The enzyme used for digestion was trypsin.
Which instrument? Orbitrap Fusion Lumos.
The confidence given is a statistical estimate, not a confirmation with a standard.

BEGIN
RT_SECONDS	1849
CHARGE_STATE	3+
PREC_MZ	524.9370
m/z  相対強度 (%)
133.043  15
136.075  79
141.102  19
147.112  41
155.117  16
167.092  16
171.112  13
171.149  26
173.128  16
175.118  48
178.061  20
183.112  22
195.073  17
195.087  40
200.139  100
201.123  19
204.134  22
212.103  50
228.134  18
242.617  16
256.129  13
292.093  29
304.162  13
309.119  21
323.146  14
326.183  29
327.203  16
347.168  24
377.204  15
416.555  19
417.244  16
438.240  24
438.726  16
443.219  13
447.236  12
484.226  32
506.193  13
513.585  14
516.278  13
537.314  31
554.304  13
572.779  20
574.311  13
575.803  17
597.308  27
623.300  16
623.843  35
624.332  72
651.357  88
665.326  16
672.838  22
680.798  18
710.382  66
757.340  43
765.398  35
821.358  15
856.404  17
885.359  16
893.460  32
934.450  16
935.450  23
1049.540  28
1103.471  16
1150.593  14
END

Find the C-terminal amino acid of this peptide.
Arginine, symbol R.

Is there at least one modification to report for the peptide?
Negative.

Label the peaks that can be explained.
175.118 y1 +R
304.162 y2 +E
417.244 y3 +I
554.304 y4 +H
651.357 y5 +P
326.183 y5^2+
765.398 y6 +N
893.460 y7 +Q
447.236 y7^2+
1049.540 y9 +GV
1150.593 y10 +T
575.803 y10^2+
624.332 y11^2+ +P
416.555 y11^3+
212.103 b2 +NP
438.726 y7-NH3^2+
516.278 y9-H2O^2+
672.838 y12-NH3^2+
195.073 b2-NH3
309.119 b3-NH3
256.129 int PTG

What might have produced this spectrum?
NPNPTGVQNPHIER (99%)